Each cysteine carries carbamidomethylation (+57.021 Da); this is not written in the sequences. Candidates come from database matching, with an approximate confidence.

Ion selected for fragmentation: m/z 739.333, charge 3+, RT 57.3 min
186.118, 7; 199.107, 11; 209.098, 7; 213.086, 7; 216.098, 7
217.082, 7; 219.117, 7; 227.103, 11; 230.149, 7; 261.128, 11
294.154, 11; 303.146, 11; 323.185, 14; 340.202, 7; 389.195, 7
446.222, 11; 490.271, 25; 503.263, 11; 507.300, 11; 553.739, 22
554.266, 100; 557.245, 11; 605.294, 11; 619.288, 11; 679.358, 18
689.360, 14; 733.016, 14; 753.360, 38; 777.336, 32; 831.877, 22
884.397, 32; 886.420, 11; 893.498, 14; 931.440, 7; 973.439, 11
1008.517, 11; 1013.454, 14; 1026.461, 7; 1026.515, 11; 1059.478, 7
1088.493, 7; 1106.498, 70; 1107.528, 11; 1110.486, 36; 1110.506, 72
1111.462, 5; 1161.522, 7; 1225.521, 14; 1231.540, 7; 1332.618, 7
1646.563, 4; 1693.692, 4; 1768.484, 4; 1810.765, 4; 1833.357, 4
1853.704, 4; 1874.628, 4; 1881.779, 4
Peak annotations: 294.154 = y2; 554.266 = y4; 753.360 = y6; 884.397 = y7; 1013.454 = y8; 1110.486 = y9; 1225.521 = y10; 605.294 = b5; 303.146 = b5^2+; 777.336 = b7; 1106.498 = b10; 553.739 = b10^2+; 831.877 = b15^2+; 490.271 = y4-CH4SO; 323.185 = b3-H3PO4; 507.300 = b5-H3PO4; 679.358 = b7-H3PO4; 893.498 = b9-H3PO4; 973.439 = b9-H2O; 1008.517 = b10-H3PO4; 1088.493 = b10-H2O; 199.107 = PE-CO internal; 217.082 = TD internal; 227.103 = PE internal; 557.245 = PEMAQ internal
Call: PRS(ph)LAGDLTDPEMAQPYM(ox)K - 0.99
Share of listed intensity explained: 64% | Precursor neutral mass: 2214.977 Da

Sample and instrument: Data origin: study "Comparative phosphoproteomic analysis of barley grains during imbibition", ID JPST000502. Sample details: organism: Hordeum vulgare; strain: Golden Promise; material: embryo; extract: phosphopeptide enrichment (HAMMOC, titania). Digestion was done with trypsin. For these measurements the instrument was TripleTOF 5600.